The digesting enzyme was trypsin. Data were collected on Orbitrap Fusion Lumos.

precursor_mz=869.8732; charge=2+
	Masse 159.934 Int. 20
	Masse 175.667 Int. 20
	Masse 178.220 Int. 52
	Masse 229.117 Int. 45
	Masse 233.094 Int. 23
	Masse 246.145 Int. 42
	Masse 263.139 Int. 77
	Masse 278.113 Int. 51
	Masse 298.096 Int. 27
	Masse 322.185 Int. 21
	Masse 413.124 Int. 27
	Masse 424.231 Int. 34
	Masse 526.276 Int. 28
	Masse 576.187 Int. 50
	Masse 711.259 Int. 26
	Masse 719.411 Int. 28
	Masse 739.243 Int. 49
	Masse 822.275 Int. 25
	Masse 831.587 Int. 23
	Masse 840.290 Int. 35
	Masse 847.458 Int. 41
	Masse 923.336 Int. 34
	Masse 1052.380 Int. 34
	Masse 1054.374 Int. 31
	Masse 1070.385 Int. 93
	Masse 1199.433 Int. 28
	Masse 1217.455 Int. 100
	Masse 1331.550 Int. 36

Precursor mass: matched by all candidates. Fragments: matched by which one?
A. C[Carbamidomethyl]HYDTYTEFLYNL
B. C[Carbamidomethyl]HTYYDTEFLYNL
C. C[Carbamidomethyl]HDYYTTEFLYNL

Answer: C
A count of matched b and y ions gives 6 for A, 5 for B and 8 for C.

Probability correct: 99%
Peak identities:
m/z 1217.455: b9
m/z 1070.385: b8
m/z 278.113: YN internal
m/z 576.187: b4
m/z 739.243: b5
m/z 229.117: y2-NH3
m/z 246.145: y2
m/z 840.290: b6
m/z 923.336: b7-H2O
m/z 1052.380: b8-H2O
m/z 1199.433: b9-H2O
m/z 413.124: b3
m/z 298.096: b2
m/z 711.259: a5